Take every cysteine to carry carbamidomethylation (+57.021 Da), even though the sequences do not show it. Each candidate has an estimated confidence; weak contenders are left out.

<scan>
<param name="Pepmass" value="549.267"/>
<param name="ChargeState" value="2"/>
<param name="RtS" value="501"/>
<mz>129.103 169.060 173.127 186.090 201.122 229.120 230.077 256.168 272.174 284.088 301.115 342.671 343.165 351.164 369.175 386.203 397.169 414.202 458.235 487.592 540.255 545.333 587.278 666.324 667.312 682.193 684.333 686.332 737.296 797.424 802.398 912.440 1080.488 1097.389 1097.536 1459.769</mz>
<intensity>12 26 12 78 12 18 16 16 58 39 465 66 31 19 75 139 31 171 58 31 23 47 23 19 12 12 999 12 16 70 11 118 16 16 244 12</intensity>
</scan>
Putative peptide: ANDLPEGEPR
Estimated confidence: 99%
Explained intensity: 82%
Bond coverage: 6 of 9
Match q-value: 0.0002
Observed mass: 1096.519 Da
Peak labels: {"y2": 272.174, "y4": 458.235, "y5": 587.278, "y6": 684.333, "y6++": 342.671, "y7": 797.424, "y8": 912.440, "b2": 186.090, "b3": 301.115, "b4": 414.202, "y6-H2O": 666.324, "y6-NH3": 667.312, "b2-NH3": 169.060, "b3-NH3": 284.088, "b4-NH3": 397.169, "a4": 386.203, "precursor-H2O++": 540.255, "internal-DL-CO": 201.122, "internal-DL": 229.120, "internal-ND": 230.077, "internal-NDL": 343.165}

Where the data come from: Recorded for this sample: organism: Schwanniomyces etchellsii; strain: CECT 11406; material: yeast cells. Proteins were proteolysed with trypsin. Recorded on TripleTOF 6600+.